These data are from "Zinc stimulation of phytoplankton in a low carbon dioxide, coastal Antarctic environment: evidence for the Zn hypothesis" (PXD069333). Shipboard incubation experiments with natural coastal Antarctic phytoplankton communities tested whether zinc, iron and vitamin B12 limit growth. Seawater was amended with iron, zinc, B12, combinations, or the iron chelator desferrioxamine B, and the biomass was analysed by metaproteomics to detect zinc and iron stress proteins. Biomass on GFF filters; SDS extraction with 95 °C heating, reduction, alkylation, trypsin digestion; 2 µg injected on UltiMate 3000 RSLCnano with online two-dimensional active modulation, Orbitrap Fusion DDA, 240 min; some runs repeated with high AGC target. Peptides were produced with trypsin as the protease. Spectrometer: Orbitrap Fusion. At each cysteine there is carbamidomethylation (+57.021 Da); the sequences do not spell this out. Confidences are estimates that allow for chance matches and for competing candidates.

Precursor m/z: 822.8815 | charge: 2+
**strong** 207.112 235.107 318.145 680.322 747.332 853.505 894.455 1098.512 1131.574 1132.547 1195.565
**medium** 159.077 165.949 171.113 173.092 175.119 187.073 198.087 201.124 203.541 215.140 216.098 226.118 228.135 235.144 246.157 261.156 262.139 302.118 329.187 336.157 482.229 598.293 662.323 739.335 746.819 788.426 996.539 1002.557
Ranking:
#1 SFTNPGM[Oxidation]TLPTGYDK (99%)
Elemental formula: C72H109N17O25S
Monoisotopic mass: 1643.7501 Da
What each peak is:
ion	m/z
y6	680.32
a2	207.11
b2	235.11
y11	1195.57
y8	894.46
b3-H2O	318.15
y10	1098.51
PGM[Oxidation] internal	302.12
y2	262.14
TN internal	216.10
TN-H2O internal	198.09
b3	336.16
TL internal	215.14
TG internal	159.08